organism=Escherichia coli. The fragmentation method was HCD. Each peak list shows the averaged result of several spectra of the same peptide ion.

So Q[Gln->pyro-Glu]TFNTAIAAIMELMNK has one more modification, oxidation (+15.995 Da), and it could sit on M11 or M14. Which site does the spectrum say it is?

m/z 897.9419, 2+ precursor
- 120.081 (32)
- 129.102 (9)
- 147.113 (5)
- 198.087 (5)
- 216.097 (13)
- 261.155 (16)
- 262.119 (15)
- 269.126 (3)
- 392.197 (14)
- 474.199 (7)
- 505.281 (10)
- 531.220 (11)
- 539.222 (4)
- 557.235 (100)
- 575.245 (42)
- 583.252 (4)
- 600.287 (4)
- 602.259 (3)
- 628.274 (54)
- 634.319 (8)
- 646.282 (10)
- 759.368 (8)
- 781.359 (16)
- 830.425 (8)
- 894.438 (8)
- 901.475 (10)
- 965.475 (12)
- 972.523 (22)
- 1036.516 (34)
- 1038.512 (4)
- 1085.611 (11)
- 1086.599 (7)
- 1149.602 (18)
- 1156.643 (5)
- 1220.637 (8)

Answer: M11 (Q[Gln->pyro-Glu]TFNTAIAAIM[Oxidation]ELMNK). y3 at 392.197, y4 at 505.281 and y5 at 634.319 will fit M11 but will not fit M14.

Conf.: 99%
Ion assignments:
- b5-H2O, 557.235
- b6-H2O, 628.274
- b5, 575.245
- y9, 1036.516
- immonium F, 120.081
- y9-CH4SO, 972.523
- y10, 1149.602
- y6, 781.359
- y2, 261.155
- internal FN, 262.119
- y3, 392.197
- internal NT, 216.097
- y8, 965.475
- y10-CH4SO, 1085.611
- y8-CH4SO, 901.475
- b6, 646.282
- y4, 505.281
- y1-H2O, 129.102
- b7, 759.368
- y11, 1220.637
- y5, 634.319
- y7, 894.438
- b4, 474.199
- y10-CH4SO 13C, 1086.599
- y11-CH4SO, 1156.643
- internal NT-H2O, 198.087
- y1, 147.113